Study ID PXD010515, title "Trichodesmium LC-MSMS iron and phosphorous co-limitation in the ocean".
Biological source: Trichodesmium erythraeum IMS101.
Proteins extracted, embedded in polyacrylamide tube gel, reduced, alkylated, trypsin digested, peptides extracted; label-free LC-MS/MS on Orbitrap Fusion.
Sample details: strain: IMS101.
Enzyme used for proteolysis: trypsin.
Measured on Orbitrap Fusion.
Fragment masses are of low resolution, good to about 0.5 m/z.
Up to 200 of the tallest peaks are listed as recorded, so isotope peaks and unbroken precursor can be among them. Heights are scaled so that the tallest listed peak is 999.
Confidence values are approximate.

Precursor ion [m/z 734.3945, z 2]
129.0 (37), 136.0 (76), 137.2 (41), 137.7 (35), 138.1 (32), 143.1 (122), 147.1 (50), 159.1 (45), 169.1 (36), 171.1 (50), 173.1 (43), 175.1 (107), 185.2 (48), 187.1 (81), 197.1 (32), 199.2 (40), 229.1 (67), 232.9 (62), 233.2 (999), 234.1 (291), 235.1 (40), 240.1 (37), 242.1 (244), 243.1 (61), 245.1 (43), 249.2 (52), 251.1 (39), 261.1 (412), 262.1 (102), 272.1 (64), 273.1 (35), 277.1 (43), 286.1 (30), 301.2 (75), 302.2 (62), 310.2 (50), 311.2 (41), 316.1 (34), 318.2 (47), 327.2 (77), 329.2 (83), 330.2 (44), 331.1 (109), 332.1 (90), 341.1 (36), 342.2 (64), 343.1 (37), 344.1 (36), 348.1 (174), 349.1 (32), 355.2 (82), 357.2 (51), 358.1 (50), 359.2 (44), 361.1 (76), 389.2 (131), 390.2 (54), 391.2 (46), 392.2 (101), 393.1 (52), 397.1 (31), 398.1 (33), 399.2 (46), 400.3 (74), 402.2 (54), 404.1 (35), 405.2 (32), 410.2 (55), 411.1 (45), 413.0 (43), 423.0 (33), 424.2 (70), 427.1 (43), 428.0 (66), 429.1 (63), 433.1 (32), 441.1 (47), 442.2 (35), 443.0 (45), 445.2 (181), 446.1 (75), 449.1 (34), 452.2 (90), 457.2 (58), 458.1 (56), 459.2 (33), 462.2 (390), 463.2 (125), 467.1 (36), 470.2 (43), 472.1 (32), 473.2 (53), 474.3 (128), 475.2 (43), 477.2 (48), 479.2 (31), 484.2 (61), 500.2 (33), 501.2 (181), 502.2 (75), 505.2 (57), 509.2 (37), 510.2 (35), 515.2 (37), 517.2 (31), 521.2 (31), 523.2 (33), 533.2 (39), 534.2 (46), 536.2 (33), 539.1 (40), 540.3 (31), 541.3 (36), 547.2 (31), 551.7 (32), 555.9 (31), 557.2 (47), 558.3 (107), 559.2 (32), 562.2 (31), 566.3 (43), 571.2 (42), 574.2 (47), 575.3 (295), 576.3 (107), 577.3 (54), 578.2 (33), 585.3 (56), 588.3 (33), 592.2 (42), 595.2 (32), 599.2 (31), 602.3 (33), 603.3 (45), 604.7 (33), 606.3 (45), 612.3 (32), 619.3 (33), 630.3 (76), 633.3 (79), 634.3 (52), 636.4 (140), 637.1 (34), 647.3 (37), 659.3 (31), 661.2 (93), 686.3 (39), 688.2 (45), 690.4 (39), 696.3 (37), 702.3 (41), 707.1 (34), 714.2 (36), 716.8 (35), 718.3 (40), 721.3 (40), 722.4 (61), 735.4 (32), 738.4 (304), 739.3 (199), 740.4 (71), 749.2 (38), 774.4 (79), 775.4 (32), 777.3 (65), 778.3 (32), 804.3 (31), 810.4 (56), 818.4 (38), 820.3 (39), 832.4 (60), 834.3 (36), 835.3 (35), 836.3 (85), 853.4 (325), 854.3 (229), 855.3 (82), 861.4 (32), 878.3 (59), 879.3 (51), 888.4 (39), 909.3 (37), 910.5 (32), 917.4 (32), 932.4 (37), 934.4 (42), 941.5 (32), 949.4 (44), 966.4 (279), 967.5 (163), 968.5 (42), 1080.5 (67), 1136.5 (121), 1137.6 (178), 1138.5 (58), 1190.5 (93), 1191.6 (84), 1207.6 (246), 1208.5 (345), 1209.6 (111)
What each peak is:
147.1 y1+ +K
234.1 y2+ +S
348.1 y3+ +N
462.2 y4+ +N
575.3 y5+ +L
738.4 y6+ +Y
853.4 y7+ +D
966.4 y8+ +L
1136.5 y10+ +GL
1207.6 y11+ +A
261.1 b2+ +FI
332.1 b3+ +A
389.2 b4+ +G
331.1 y3-NH3+
445.2 y4-NH3+
558.3 y5-NH3+
836.3 y7-NH3+
1190.5 y11-NH3+
233.2 a2+
474.3 a5+
136.0 Y immonium
446.1 y4-NH3+ M+1
463.2 y4+ M+1
559.2 y5-NH3+ M+1
576.3 y5+ M+1
854.3 y7+ M+1
967.5 y8+ M+1
1191.6 y11-NH3+ M+1
Best match: FIAGLLDYLNNSK - 99%
Modifications: none; Molecular formula: C68H106N16O20; Monoisotopic mass: 1466.7769 Da; Intensity explained: 38%; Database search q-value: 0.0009; Protein match: ATP synthase subunit alpha (atpA, Q112Z6); Location: 457-469; Protein's organism: Trichodesmium erythraeum; Measured neutral mass: 1466.774 Da; Stretches of unproven order: F1-I2